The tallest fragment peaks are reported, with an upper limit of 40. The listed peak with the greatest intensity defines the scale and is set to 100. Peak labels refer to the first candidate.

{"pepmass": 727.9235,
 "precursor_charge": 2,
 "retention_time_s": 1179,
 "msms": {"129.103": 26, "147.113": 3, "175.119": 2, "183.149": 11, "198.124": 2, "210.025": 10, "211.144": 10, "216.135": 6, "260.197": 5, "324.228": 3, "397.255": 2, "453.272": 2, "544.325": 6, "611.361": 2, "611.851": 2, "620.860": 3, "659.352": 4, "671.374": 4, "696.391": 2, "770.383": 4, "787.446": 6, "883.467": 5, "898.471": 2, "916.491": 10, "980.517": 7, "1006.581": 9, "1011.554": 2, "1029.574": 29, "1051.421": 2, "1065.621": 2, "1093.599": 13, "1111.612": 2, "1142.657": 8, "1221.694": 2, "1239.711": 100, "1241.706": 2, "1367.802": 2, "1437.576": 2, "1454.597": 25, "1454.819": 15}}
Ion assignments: 147.11 y1 +K | 260.20 y2 +L | 397.26 y3 +H | 544.33 y4 +F | 659.35 y5 +D | 787.45 y6 +K | 916.49 y7 +E | 1029.57 y8 +I | 1142.66 y9 +L | 1239.71 y10 +P | 1367.80 y11 +K | 216.14 b2 +SK | 129.10 y1-H2O | 898.47 y7-H2O | 1011.55 y8-H2O | 1221.69 y10-H2O | 611.85 y10-NH3 2+ | 198.12 b2-H2O | 183.15 int PL-CO | 211.14 int PL | 324.23 int PLI | 453.27 int PLIE | 696.39 int PLIEKD
Candidate peptides:
1. SKPLIEKDFHLK	confident, 99%
Formula: C68H111N17O18 | Precursor mass error: +2.2 ppm | Intensity explained: 69% | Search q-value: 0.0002 | Protein: WH2 motif domain containing protein (ACA1_127630, L8GE17) | Protein positions: 304-315 | Protein's organism: Acanthamoeba castellanii | Measured neutral mass: 1453.832 Da | Order not shown by the fragments: none

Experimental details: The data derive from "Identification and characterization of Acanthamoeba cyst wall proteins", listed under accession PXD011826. The sample was obtained from Acanthamoeba castellanii str. Neff. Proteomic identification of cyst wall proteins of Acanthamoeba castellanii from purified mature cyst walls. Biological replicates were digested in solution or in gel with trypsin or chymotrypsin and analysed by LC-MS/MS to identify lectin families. Sample details: strain: Neff; material: purified mature cyst walls. For digestion, trypsin was used.